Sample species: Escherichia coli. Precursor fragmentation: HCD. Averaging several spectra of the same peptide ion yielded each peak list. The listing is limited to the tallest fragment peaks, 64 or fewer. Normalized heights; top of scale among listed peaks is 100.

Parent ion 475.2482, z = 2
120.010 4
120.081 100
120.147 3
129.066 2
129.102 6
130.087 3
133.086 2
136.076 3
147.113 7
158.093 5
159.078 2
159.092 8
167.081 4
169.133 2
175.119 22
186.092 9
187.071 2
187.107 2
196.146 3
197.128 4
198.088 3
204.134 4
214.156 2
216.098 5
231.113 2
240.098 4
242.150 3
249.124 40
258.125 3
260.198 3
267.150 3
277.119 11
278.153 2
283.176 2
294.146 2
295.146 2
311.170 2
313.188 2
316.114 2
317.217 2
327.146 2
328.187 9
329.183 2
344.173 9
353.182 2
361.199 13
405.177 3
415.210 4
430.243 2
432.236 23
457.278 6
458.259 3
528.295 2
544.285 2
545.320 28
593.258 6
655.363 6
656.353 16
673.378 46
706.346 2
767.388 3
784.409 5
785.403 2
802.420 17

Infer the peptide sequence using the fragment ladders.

Neutral mass 948.482 Da (precursor m/z 475.2482, 2+).

y ladder, starting at 19.018 for water plus a proton, read from the C-terminus:
y1 175.119: +156.101 = R
y2 361.199: +186.080 = W
y3 432.236: +71.037 = A
y4 545.320: +113.084 = L/I
y5 673.378: +128.058 = Q
y6 802.420: +129.042 = E
Difference between MH+ and the last y ion: 147.07 = F

Starting from a proton (1.007), the b series reads from the N-terminus:
b2 277.119: +276.112 = a gap that could be E + F
b3 405.177: +128.058 = Q

The matched peptide is FEQLAWR, calculated mass 948.482 Da. Telling L from I takes more than these masses.

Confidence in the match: 0.99
What each peak is: 120.08: F immonium, 158.09: y1-NH3, 159.09: W immonium, 175.12: y1, 214.16: int QL-CO, 242.15: int QL, 249.12: a2, 258.13: int AW, 277.12: b2, 313.19: int QLA, 344.17: y2-NH3, 361.20: y2, 405.18: b3, 415.21: y3-NH3, 432.24: y3, 528.30: y4-NH3, 545.32: y4, 656.35: y5-NH3, 673.38: y5, 784.41: y6-H2O, 785.40: y6-H2O isotope, 802.42: y6